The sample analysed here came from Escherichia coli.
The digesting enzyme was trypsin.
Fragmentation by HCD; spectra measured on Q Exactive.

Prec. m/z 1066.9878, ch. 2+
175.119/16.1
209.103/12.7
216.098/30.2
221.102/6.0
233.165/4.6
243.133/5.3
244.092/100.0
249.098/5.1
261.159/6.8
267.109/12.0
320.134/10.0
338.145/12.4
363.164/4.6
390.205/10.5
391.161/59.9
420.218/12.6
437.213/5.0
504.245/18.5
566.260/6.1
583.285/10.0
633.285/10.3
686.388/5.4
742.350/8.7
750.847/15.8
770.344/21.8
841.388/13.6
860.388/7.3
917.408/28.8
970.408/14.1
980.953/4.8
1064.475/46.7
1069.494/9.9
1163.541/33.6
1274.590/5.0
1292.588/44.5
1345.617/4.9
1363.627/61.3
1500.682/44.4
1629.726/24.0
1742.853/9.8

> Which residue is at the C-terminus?
R (arginine).

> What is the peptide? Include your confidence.
[+57.0215]-DAFLEHAEVFGNYYGTSR (0.85)

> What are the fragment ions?
y1 175.119
y4 420.218
y5 583.285
y7 860.388
y8 917.408
y9 1064.475
y10 1163.541
y11 1292.588
y12 1363.627
y13 1500.682
y13 2+ 750.847
y14 1629.726
y17 2+ 980.953
b2 244.092
b3 391.161
b4 504.245
b5 633.285
b6 770.344
b7 841.388
b9 1069.494
y5-NH3 566.260
y11-H2O 1274.590
y12-H2O 1345.617
a2 216.098
a3 363.164
a6 742.350
internal HA 209.103
internal FL-CO 233.165
internal LE 243.133
internal EH-H2O 249.098
internal FL 261.159
internal EH 267.109
internal EHA-H2O 320.134
internal EHA 338.145
internal HAEV 437.213

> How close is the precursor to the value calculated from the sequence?
Calculation gives m/z 1066.9872, hence an error of +0.5 ppm.

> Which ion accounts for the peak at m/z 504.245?
The peak at m/z 504.245 is the ion b4, which here means the first 4 residues (DAFL), charge 1+.

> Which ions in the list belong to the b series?
b2, b3, b4, b5, b6, b7 and b9.